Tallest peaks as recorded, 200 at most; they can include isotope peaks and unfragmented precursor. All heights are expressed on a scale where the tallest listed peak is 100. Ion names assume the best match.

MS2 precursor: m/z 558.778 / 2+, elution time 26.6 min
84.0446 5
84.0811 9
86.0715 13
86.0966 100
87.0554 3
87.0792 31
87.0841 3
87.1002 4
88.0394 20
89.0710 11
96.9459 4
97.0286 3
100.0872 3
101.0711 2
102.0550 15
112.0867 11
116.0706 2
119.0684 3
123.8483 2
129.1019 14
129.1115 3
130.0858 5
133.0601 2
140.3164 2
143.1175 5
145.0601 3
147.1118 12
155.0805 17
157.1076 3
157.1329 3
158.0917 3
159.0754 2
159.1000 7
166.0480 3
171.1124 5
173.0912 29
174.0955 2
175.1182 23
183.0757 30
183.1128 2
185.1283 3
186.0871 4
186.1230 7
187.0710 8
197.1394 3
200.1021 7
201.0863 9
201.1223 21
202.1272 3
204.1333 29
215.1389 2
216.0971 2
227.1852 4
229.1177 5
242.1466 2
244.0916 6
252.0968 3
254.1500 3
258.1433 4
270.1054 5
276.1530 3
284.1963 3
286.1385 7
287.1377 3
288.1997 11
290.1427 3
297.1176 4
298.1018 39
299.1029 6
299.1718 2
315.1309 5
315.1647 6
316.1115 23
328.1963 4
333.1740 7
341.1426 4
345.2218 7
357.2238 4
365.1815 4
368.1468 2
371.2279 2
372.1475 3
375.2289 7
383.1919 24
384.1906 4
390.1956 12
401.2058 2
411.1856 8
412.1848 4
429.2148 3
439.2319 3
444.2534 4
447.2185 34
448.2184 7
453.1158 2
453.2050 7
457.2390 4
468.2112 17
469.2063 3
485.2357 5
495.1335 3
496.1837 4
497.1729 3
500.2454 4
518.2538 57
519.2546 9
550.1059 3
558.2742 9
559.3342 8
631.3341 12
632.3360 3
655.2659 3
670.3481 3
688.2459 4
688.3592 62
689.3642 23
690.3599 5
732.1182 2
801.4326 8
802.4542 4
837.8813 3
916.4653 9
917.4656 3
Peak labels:
84.0446 → immonium E-H2O
84.0811 → immonium K-NH3
86.0966 → immonium L/I
88.0394 → immonium D
102.0550 → a1
129.1019 → y1-H2O
130.0858 → y1-NH3
143.1175 → int(IG-CO)
147.1118 → y1
157.1329 → int(IA-CO)
159.0754 → int(AD-CO)
171.1124 → int(IG)
173.0912 → a2
174.0955 → a2 isotope
183.0757 → b2-H2O
185.1283 → int(IA)
186.0871 → int(AGG)
186.1230 → y2-H2O
187.0710 → int(AD)
201.0863 → b2
201.1223 → int(DI-CO)
202.1272 → int(DI-CO) isotope
204.1333 → y2
229.1177 → int(DI)
242.1466 → int(GIA)
244.0916 → int(GGE)
284.1963 → int(IGI)
286.1385 → int(DIG)
298.1018 → b3-H2O
299.1029 → b3-H2O isotope
299.1718 → int(GIAG)
315.1647 → y3-H2O
316.1115 → b3
333.1740 → y3
390.1956 → y4
411.1856 → b4-H2O
412.1848 → b4-H2O isotope
447.2185 → y5
448.2184 → y5 isotope
468.2112 → b5-H2O
500.2454 → y6-H2O
518.2538 → y6
519.2546 → y6 isotope
631.3341 → y7
632.3360 → y7 isotope
688.3592 → y8
689.3642 → y8 isotope
801.4326 → y9
916.4653 → y10
917.4656 → y10 isotope
Putative IDs:
* EADIGIAGGEGK [secure, 99%]
Formula: C46H77N13O19
Theoretical neutral mass: 1115.5459 Da
Bonds covered: 10 of 11
Protein: 4-hydroxy-3-methylbut-2-en-1-yl diphosphate synthase (flavodoxin) (ispG, A0A0K2G879)
Residues whose order the peaks leave open: E1-A2

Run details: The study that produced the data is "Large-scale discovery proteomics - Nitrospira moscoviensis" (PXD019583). The sample comes from Nitrospira moscoviensis. Sample conditions: run type: fraction series; strain: M-1; genome: NZ_CP011801.1; material: cells; medium: NOB mineral salts medium with nitrite; setting: membrane bioreactor, steady state; extract: soluble protein fraction, high pH reversed-phase fractionated; fraction: high pH fraction 1. The enzyme used for digestion was trypsin. Instrument used: Q Exactive.